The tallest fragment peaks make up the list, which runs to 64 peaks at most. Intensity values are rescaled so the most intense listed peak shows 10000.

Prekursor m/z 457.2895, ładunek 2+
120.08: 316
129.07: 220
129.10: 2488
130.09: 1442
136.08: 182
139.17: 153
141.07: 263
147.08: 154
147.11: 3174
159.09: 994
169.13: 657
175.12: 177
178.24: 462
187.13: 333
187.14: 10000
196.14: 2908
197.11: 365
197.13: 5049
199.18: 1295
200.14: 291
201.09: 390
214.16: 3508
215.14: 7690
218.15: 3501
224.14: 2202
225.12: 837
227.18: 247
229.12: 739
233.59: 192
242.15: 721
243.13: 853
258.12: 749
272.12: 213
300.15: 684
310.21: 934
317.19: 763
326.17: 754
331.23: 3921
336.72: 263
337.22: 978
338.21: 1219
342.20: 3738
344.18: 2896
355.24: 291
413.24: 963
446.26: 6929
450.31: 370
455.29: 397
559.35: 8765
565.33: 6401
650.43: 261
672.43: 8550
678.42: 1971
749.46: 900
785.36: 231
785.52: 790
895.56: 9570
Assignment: QLLLDLAK
Estimated probability: 0.99
Modifications: none
Elemental formula: C42H76N10O12
Calculated monoisotopic mass: 912.5644 Da
Precursor mass error: +0.0 ppm
Intensity explained: 58%
Cleavages seen: 7 of 7
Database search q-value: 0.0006
Protein match: Large ribosomal subunit protein uL10m (LOC113493328, A0A7E5VFI8)
Protein positions: 38-45
Protein's organism: Trichoplusia ni
Stretches of unproven order: none
Peak identities:
- 559.35: y5
- 672.43: y6
- 446.26: y4
- 565.33: b5-H2O
- 331.23: y3
- 342.20: int LLD
- 214.16: a2
- 218.15: y2
- 147.11: y1
- 129.10: y1-H2O
- 224.14: b2-H2O
- 678.42: b6-H2O
- 130.09: y1-NH3
- 199.18: int LL-CO
- 338.21: b3-NH3
- 337.22: b3-H2O
- 413.24: int LDLA
- 749.46: b7-H2O
- 225.12: b2-NH3
- 785.52: y7
- 229.12: int LD
- 242.15: b2
- 300.15: int DLA
- 455.29: int LLLD
- 450.31: b4-H2O
- 355.24: b3
- 336.72: y6++
- 227.18: int LL

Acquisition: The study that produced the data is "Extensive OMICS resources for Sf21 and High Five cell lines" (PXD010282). Species in the dataset: Spodoptera frugiperda and Trichoplusia ni. The sample: strain: High Five; material: cells; extract: tryptic peptides, high pH reversed-phase prefractionated; method: MaxQuant Andromeda peak list, HCD FTMS. The peptides come from proteins digested with trypsin. The peak lists were processed by MaxQuant, which moves fragments of known charge to their 1+ m/z.